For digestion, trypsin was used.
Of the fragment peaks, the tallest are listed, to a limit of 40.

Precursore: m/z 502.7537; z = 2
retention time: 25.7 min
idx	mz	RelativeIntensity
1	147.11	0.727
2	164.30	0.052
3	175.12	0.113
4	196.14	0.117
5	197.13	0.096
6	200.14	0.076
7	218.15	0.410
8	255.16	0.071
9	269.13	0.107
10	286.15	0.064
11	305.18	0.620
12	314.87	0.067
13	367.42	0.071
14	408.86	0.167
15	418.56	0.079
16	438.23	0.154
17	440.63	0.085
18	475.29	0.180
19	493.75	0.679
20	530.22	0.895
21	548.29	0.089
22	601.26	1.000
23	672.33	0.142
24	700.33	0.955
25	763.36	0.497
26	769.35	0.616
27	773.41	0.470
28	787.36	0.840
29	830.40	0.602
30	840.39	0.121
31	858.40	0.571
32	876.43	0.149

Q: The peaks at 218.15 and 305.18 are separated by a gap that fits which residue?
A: The residue mass of serine (S) is 87.03, which matches the gap of 87.03.

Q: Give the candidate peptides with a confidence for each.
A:
  EREDAVSAK (99%)

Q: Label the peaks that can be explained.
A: [(147.11, "y1"), (218.15, "y2"), (305.18, "y3"), (475.29, "y5"), (438.23, "y8 2+"), (286.15, "b2"), (530.22, "b4"), (601.26, "b5"), (700.33, "b6"), (787.36, "b7"), (858.40, "b8"), (269.13, "b2-NH3"), (769.35, "b7-H2O"), (840.39, "b8-H2O"), (672.33, "a6"), (830.40, "a8"), (493.75, "precursor-H2O 2+")]

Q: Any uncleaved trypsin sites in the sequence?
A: Cleavage did not occur after R2; the total is 1.

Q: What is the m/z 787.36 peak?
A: That's b7 at m/z 787.36, in other words the first 7 residues (EREDAVS), charge 1+.